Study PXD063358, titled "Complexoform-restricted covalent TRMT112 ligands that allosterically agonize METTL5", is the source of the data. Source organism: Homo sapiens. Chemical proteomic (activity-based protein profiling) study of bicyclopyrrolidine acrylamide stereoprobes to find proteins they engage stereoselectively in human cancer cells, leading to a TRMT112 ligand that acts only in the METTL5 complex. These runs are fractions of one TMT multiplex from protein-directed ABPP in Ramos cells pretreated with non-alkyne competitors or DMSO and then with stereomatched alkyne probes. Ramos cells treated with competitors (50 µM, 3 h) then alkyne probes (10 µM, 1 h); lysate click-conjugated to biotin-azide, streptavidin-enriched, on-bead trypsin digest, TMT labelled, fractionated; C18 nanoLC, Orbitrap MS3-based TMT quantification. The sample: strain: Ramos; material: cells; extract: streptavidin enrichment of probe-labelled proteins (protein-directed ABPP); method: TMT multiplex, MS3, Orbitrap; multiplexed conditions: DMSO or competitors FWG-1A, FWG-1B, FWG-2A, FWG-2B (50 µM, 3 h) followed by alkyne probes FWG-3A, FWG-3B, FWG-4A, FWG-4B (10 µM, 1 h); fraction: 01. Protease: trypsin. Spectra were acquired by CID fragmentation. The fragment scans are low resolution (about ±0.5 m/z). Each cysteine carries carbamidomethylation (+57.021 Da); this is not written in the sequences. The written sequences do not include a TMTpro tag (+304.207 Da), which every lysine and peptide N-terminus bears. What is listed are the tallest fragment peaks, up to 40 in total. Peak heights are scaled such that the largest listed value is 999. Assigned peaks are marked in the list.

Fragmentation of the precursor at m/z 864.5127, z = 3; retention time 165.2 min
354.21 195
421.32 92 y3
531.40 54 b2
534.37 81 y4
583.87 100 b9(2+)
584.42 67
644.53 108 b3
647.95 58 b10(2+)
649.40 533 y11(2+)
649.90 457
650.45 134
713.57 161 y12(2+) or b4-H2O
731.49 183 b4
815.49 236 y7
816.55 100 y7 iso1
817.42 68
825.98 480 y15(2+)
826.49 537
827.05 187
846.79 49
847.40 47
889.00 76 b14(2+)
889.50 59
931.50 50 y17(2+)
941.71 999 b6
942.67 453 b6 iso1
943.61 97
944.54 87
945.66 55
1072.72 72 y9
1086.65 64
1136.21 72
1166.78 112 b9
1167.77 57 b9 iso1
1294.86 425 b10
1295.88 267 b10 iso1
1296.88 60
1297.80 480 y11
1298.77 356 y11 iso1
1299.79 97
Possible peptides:
1. LILSPLPGAQPQQEPLALVFR | 99%
Chemical formula: C115[13C]7H200N28[15N]2O31; Calculated monoisotopic mass: 2590.5171 Da; Mass error: -0.3 ppm; Bond coverage: 10 of 20; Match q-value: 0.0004; From protein: Endonuclease 8-like 1 (NEIL1, Q96FI4); Protein positions: 58-78; Taxon: Homo sapiens; Observed mass: 2590.516 Da; Order not shown by the fragments: L1-I2, P5-L6, P7-A9, P11-Q12, Q13-E14, P15-A17, V19-R21